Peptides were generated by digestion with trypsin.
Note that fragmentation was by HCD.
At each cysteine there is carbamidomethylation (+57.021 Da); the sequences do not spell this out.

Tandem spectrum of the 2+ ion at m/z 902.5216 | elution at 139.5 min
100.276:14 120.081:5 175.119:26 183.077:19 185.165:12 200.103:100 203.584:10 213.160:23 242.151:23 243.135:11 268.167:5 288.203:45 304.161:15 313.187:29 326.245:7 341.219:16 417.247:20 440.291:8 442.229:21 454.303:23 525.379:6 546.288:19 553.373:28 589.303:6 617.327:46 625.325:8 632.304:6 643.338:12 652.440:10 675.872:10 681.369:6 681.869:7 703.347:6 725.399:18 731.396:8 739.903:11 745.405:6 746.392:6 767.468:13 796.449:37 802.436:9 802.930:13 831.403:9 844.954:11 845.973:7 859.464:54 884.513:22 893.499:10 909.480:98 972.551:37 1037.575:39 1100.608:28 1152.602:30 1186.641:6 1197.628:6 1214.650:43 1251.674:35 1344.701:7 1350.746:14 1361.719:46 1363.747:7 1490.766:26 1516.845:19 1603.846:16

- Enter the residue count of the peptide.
  16 residues in total.

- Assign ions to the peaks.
  y1 +R at 175.119 | y2 +L at 288.203 | y6 at 725.399 | y8 +PS at 909.480 | y9 +K at 1037.575 | y10 +D at 1152.602 | y11 +V at 1251.674 | y12 +V at 1350.746 | y12^2 at 675.872 | y13^2 +Q at 739.903 | y14^2 +L at 796.449 | y15^2 +V at 845.973 | b2 +LV at 213.160 | b3 +L at 326.245 | b4 +Q at 454.303 | b5 +V at 553.373 | b6 +V at 652.440 | b7 +D at 767.468 | b14 at 1516.845 | y11-H2O^2 at 617.327 | y13-NH3^2 at 731.396 | a2 at 185.165 | a5 at 525.379 | int. LQ at 242.151 | int. KPS at 313.187 | int. VLQ at 341.219 | int. VLQV at 440.291 | int. QVVD at 442.229

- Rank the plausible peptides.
  LVLQVVDKPSPPQDLR [0.99]

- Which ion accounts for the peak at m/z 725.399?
  The peak at m/z 725.399 belongs to y6, i.e. the last 6 residues (PPQDLR), charge 1+.

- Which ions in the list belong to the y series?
  y1, y2, y6, y8, y9, y10, y11, y12, y13, y14 and y15.

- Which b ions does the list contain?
  b2, b3, b4, b5, b6, b7 and b14.